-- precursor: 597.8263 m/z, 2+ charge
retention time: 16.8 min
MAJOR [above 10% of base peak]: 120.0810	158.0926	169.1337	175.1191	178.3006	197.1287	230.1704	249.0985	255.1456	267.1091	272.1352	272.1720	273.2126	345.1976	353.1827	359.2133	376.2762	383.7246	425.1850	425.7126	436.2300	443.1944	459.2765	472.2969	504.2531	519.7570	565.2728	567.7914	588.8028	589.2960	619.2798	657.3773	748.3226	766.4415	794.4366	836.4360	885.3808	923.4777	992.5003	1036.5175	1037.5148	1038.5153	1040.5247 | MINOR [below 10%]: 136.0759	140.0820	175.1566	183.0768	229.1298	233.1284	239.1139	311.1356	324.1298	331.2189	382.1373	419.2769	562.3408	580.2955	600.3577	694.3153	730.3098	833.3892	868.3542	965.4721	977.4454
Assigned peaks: y1-NH3 (158.0926), y1 (175.1191), whole tag (230.1704), y2-NH3 (255.1456), y2 (272.1720), internal GHE (324.1298), a1 (331.2189), b1 (359.2133), internal IQGH (436.2300), b2 (472.2969), b3 (600.3577), b4 (657.3773), a5 (766.4415), b5 (794.4366), y7 (836.4360), b6 (923.4777)
Best hit: [TMT6plex]-EIQGHEPR
Confidence: 99%
Alternative assignments: none
Modified residues: a TMT 6/10/11-plex tag on the N-terminus
Molecular formula: C48[13C]4H84N15[15N]O16
Monoisotopic mass: 1193.6356 Da
Precursor mass error: +2.1 ppm
Bonds covered: 7 of 7
Species: Mus musculus
Measured neutral mass: 1193.638 Da

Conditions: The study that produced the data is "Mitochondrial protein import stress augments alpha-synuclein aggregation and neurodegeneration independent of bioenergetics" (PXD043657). Organism of origin: Mus musculus. Sample details: material: spinal cord, Triton X-100 insoluble fraction; extract: 0.5% Triton X-100 insoluble fraction. Peptides were generated by digestion with trypsin. The experiment used Orbitrap Fusion Lumos as its mass spectrometer.